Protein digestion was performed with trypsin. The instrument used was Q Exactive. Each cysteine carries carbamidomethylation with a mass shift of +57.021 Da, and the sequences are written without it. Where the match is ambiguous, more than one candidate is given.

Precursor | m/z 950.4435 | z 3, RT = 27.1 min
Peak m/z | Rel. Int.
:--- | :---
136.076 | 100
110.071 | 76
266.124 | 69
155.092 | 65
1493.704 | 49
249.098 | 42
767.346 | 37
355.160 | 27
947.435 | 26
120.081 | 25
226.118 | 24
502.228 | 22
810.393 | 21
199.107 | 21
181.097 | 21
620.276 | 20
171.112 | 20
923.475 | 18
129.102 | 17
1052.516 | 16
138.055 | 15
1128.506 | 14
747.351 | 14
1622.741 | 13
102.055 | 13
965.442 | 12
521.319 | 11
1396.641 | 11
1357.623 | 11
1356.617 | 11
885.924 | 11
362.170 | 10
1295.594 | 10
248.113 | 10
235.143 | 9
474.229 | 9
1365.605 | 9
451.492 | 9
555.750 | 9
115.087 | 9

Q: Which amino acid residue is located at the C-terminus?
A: Lysine (K)

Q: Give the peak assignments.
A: 521.319 (y_4), 810.393 (y_6), 923.475 (y_7), 1052.516 (y_8), 1295.594 (y_10), 1396.641 (y_11), 1493.704 (y_12), 747.351 (y_12²⁺), 1622.741 (y_13), 266.124 (b_2), 620.276 (b_5), 767.346 (b_6), 965.442 (b_8), 1128.506 (b_9), 1356.617 (b_11), 129.102 (y_1-H2O), 248.113 (b_2-H2O), 249.098 (b_2-NH3), 947.435 (b_8-H2O), 555.750 (b_9-H2O²⁺), 171.112 (int. PT-CO), 181.097 (int. PT-H2O), 199.107 (int. PT), 226.118 (int. QP), 355.160 (int. PQE), 362.170 (int. PTY), 502.228 (int. PQEF), 102.055 (immonium E), 110.071 (immonium H), 120.081 (immonium F), 136.076 (immonium Y), 1357.623 (b_11 isotope)

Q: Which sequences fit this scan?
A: HQPQEFPTYVEPTNEEICEAFRK
Probability correct: 99%